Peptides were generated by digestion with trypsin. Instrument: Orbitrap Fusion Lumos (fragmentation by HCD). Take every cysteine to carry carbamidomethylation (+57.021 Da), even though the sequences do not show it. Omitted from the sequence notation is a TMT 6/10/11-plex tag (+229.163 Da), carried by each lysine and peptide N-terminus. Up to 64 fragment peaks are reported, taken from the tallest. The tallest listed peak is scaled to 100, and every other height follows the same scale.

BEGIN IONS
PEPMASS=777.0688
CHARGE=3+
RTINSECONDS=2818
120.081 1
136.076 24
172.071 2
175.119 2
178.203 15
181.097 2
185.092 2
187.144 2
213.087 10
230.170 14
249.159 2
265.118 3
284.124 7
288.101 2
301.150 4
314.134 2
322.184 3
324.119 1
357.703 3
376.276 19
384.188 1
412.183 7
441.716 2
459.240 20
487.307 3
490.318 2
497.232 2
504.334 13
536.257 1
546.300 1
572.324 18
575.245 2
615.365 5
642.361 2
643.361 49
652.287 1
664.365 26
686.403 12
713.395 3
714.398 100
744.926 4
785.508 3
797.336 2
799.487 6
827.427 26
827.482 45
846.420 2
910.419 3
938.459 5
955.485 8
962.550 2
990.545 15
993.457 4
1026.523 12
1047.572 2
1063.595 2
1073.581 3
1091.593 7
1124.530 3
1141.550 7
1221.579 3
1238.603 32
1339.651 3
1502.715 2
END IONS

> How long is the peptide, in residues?
17 residues long.

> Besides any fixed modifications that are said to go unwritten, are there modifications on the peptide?
Nope.

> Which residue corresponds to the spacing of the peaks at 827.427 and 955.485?
The residue matching the gap of 128.058 is glutamine (Q), residue mass 128.059.

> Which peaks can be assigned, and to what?
y1 376.276, y2 504.334, y3 664.365, y4 827.427, y5 955.485, y6 1026.523, y7 1141.550, y8 1238.603, y9 1339.651, y10 1502.715, b3 459.240, b4 572.324, b5 643.361, b6 714.398, b7 827.482, b8 990.545, b9 1091.593, y2-NH3 487.307, y5-NH3 938.459, y7-NH3 1124.530, y8-NH3 1221.579, b9-H2O 1073.581, a5 615.365, a6 686.403, a7 799.487, a8 962.550, a9 1063.595, internal PD-CO 185.092, internal PD 213.087, internal YT 265.118, internal PDA 284.124, internal TPD 314.134, internal PDAQ 412.183, internal PDAQY 575.245, imm Y 136.076, tag ion 230.170

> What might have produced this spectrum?
GGDLAAIYTPDAQYCQK (99%)

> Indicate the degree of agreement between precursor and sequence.
We calculate m/z 777.0681, so the error is +0.9 ppm.

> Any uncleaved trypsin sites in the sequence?
None.

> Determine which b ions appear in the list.
b3, b4, b5, b6, b7, b8 and b9.